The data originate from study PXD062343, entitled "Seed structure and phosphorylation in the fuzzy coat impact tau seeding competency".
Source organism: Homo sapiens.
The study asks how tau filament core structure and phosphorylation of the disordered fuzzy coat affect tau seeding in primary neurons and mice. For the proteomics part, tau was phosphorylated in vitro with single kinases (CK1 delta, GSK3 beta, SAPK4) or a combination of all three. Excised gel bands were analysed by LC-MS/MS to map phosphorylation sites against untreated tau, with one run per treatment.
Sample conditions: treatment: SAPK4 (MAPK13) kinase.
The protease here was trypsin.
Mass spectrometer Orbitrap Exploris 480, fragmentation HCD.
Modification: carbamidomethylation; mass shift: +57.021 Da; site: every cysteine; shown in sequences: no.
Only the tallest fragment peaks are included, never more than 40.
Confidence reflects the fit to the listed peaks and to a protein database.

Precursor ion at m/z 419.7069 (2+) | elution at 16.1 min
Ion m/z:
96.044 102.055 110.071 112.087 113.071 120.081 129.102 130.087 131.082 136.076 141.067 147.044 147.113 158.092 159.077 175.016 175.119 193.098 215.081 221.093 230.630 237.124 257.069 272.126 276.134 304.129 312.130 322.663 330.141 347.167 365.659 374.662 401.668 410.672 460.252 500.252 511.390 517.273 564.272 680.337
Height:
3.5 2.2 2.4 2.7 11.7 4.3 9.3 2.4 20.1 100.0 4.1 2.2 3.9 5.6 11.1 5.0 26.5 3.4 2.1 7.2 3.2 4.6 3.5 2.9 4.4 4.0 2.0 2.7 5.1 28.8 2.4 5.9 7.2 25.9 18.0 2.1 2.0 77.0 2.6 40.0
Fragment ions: 175.12: y1 | 347.17: y3 | 460.25: y4 | 230.63: y4 2+ | 517.27: y5 | 680.34: y6 | 159.08: b2 | 158.09: y1-NH3 | 330.14: y3-NH3 | 500.25: y5-NH3 | 141.07: b2-H2O | 304.13: b3-H2O | 131.08: a2 | 193.10: internal-YG-CO | 221.09: internal-YG | 112.09: imm(R-NH3) | 136.08: imm(Y)
Rank 1: GTYGLGDR
Assignment confidence: very strong
Mods: none
Monoisotopic mass: 837.3981 Da
Explained intensity: 76%
Protein match: Microtubule-associated protein tau (MAPT, P10636)
Position in protein: 16-23
Order not fixed by the main ion series: G1-T2, G6-D7